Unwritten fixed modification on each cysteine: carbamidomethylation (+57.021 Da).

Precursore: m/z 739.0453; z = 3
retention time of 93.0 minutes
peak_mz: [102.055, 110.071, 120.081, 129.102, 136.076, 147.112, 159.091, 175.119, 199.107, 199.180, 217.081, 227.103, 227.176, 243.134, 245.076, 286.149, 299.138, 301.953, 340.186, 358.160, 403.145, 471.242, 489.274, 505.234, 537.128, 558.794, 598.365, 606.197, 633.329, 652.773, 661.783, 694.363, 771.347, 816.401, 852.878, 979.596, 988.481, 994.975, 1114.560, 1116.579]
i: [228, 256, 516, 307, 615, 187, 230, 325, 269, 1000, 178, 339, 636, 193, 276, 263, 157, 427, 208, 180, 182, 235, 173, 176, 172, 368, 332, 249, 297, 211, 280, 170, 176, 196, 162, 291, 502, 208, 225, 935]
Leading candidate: LLEDIDETGIPTWVSGADRK (confidence 90%)
Elemental formula: C97H155N25O34
Intensity explained: 45%
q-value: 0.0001
Observed mass: 2214.114 Da
Stretches of unproven order: E3-D4, D6-E7, T8-I10, P11-V14, S15-G16, A17-R19
Annotation:
mz,ion
199.180,a2
1116.579,y10
227.176,b2
558.794,y10^2
129.102,y1-18
633.329,y6
471.242,b4
159.091,imm(W)
102.055,imm(E)
994.975,y18^2
816.401,y15^2
147.112,y1
403.145,internal-DETG
358.160,internal-LED
489.274,y4
694.363,y13^2

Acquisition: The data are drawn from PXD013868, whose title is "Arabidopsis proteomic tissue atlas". In terms of species, the sample is from Arabidopsis thaliana. Conditions of this sample: strain: Columbia-0; genotype: wild type. The proteins were cleaved with trypsin. MS2 spectra: HCD, acquired on Q Exactive HF.